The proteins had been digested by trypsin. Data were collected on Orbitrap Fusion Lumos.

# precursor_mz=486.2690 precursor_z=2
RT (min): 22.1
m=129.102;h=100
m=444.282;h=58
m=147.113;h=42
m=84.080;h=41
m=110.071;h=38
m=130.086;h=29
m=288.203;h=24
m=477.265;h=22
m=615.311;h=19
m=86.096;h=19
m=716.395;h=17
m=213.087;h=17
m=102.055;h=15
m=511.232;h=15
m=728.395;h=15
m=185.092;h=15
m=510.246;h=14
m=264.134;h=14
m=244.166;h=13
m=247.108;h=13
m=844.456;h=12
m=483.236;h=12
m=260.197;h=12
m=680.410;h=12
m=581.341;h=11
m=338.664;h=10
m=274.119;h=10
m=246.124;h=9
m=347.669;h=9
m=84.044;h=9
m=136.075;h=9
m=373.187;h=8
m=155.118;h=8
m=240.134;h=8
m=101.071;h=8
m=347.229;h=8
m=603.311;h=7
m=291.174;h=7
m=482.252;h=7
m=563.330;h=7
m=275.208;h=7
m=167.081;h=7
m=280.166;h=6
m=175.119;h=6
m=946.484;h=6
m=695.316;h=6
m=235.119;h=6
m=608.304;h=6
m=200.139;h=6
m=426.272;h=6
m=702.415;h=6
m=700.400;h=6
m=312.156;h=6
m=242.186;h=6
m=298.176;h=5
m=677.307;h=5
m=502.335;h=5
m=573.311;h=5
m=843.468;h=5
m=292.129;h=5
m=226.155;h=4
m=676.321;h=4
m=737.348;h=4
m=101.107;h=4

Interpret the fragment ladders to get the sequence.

Precursor: m/z 486.2690; charge: 2+; neutral mass: 970.523 Da.

Beginning at water plus a proton (19.018), read the y ions from the C-terminus:
y1 147.113: +128.095 = K
y2 260.197: +113.084 = L/I
y3 347.229: +87.032 = S
y4 444.282: +97.053 = P
y5 581.341: +137.059 = H
y6 680.410: +99.069 = V
y7 843.468: +163.058 = Y
What remains between the final y ion and the whole peptide (MH+)? 128.06 = Q

Record: peptide QYVHPSIK, matched; mass 970.524 Da, calculated. Caveat: nothing in these steps tells L from I.

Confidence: almost certain, 99%
Peak labels: [(129.102, "y1-H2O"), (444.282, "y4"), (147.113, "y1"), (84.080, "K-NH3 immonium"), (110.071, "H immonium"), (130.086, "y1-NH3"), (477.265, "precursor-H2O²⁺"), (86.096, "L/I immonium"), (511.232, "b4-NH3"), (185.092, "internal PS"), (510.246, "b4-H2O"), (264.134, "a2"), (260.197, "y2"), (680.410, "y6"), (581.341, "y5"), (274.119, "b2-H2O"), (347.669, "b6-H2O²⁺"), (84.044, "Q-NH3 immonium"), (136.075, "Y immonium"), (373.187, "b3-H2O"), (101.071, "a1"), (347.229, "y3"), (291.174, "y5²⁺"), (563.330, "y5-H2O"), (167.081, "internal PS-H2O"), (280.166, "internal PSI-H2O"), (695.316, "b6-NH3"), (235.119, "internal HP"), (426.272, "y4-H2O"), (242.186, "y2-H2O"), (298.176, "internal PSI"), (843.468, "y7"), (292.129, "b2"), (101.107, "K immonium")]